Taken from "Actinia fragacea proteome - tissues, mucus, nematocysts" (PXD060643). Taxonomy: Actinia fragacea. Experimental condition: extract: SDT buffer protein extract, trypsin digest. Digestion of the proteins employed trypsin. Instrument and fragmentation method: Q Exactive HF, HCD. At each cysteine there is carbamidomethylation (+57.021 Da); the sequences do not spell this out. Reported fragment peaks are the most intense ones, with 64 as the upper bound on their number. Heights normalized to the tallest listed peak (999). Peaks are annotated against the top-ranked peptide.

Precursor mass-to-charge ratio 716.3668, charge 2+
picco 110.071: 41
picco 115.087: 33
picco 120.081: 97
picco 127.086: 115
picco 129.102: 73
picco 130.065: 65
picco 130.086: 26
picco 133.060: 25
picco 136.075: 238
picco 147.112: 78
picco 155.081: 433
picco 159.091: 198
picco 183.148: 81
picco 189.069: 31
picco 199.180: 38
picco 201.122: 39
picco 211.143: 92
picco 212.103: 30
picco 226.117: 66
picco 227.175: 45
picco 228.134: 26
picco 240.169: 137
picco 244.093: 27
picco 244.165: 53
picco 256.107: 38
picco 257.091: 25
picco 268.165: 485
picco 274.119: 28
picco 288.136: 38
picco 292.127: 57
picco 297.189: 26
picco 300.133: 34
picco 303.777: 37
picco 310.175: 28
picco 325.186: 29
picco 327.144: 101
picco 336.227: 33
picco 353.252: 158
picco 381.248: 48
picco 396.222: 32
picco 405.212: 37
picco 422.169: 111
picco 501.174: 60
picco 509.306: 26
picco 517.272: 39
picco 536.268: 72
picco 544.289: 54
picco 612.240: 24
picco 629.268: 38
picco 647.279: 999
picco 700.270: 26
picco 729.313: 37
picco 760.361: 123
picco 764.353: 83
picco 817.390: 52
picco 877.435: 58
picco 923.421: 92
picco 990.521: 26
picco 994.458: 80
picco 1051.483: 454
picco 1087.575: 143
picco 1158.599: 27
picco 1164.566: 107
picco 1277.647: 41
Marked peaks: nothing assigned
Possible identities: unidentified